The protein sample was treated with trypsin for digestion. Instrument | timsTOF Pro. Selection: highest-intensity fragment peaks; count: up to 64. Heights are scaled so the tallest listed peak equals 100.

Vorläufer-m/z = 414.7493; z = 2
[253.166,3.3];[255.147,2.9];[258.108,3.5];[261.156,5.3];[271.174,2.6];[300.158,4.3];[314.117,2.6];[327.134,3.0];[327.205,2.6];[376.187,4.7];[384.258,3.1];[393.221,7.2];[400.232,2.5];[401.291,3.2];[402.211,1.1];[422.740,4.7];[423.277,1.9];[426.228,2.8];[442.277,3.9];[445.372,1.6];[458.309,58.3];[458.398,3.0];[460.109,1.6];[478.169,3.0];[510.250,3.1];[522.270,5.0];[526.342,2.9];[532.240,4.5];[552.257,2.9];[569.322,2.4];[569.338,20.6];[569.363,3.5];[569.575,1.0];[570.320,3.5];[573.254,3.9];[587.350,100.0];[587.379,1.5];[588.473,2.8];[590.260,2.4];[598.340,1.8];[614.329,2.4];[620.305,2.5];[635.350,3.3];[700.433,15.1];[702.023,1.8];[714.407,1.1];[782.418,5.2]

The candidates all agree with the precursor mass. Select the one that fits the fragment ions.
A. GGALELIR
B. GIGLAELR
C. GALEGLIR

C.

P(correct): 0.99
Peaks accounted for: 271.174 is y2-17, 300.158 is LEG internal, 384.258 is y3-17, 401.291 is y3, 458.309 is y4, 569.338 is y5-18, 570.320 is y5-17, 587.350 is y5, 700.433 is y6